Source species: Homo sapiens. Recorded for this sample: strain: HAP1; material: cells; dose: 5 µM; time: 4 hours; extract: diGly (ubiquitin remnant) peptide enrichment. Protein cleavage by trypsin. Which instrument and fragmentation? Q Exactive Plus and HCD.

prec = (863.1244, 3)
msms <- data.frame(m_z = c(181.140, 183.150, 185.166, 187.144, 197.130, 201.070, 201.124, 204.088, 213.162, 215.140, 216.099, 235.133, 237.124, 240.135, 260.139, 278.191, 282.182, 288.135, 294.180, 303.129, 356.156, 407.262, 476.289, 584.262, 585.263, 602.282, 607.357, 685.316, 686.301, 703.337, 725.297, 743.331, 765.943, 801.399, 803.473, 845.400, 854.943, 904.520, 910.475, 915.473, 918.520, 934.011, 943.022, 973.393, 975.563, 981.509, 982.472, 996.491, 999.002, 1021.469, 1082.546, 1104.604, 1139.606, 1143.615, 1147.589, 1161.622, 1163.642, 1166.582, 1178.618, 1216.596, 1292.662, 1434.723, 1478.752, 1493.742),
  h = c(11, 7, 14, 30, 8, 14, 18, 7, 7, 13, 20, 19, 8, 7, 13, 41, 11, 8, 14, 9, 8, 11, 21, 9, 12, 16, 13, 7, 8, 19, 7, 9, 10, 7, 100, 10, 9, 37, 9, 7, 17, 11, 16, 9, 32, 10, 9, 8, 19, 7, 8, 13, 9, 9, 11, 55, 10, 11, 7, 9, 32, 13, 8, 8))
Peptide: TNSAEVTPPVLSVMGEATPVSIEPR[Label:13C(6)] - 99%
Formula: C105[13C]6H185N29O39S
Monoisotopic mass: 2586.3306 Da
Precursor error: +8.0 ppm
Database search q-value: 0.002
Protein: Mitotic deacetylase-associated SANT domain protein (MIDEAS, Q6PJG2)
Protein positions: 698-722
Precursor neutral mass: 2586.351 Da
Stretches of unproven order: T1-N2, A4-V6, P8-V10, S12-V13, P19-V20, S21-E23
Ions assigned:
ion	m/z
y(1)	181.140
int VL-CO	185.166
int PV	197.130
int VT	201.124
int VL	213.162
b(2)	216.099
y(2)	278.191
int PPV	294.180
b(3)	303.129
b(4)-H2O	356.156
b(6)-H2O	584.262
b(6)-NH3	585.263
b(6)	602.282
y(5)	607.357
b(7)-H2O	685.316
b(7)-NH3	686.301
b(7)	703.337
y(7)	803.473
y(8)	904.520
y(18)-H2O^2	934.011
y(18)^2	943.022
y(9)	975.563
b(10)	996.491
y(10)	1104.604
y(11)-H2O	1143.615
y(11)	1161.622
b(12)-H2O	1178.618
y(12)	1292.662
y(14)	1478.752